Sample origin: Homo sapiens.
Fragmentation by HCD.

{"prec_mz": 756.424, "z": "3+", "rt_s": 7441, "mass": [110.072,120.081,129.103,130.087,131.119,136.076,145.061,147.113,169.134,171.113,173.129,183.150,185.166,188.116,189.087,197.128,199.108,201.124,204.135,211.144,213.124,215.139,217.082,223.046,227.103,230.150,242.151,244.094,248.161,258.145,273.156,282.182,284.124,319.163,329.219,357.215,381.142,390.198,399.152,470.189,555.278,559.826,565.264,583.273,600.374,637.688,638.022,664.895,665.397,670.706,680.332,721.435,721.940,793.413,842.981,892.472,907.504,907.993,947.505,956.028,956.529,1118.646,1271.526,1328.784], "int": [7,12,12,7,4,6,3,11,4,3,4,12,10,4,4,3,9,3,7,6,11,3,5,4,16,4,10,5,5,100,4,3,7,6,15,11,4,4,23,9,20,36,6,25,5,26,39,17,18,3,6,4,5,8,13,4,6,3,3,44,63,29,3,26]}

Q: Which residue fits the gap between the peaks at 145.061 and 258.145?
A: They sit 113.084 apart, and that matches leucine or isoleucine (L/I) (residue mass 113.084).

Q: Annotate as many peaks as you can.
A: 147.11 -> y1 +K, 248.16 -> y2 +T, 600.37 -> y6, 1118.65 -> y11, 559.83 -> y11²⁺, 1328.78 -> y13 +PI, 664.90 -> y13²⁺, 721.44 -> y14²⁺ +L, 842.98 -> y17²⁺ +GDA, 907.50 -> y18²⁺ +E, 956.03 -> y19²⁺ +P, 670.71 -> y20³⁺ +V, 145.06 -> b2 +SG, 258.15 -> b3 +L, 357.22 -> b4 +V, 129.10 -> y1-H2O, 130.09 -> y1-NH3, 329.22 -> y3-H2O, 215.14 -> y4-NH3²⁺, 230.15 -> a3, 169.13 -> int(VP-CO), 171.11 -> int(GL), 173.13 -> int(VT-CO), 183.15 -> int(LP-CO), 197.13 -> int(VP), 199.11 -> int(PE-CO), 201.12 -> int(VT), 211.14 -> int(LP), 227.10 -> int(PE), 244.09 -> int(GDA), 282.18 -> int(ALP), 284.12 -> int(PEG), 399.15 -> int(PEGD), 470.19 -> int(PEGDA), 583.27 -> int(PEGDAL), 110.07 -> imm(H), 665.40 -> y13²⁺ M+1, 721.94 -> y14²⁺ M+1, 956.53 -> y19²⁺ M+1

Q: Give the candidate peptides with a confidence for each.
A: SGLVPEGDALPIPGAHRPGVVTK
Conf.: firm, 99%
Next best: none close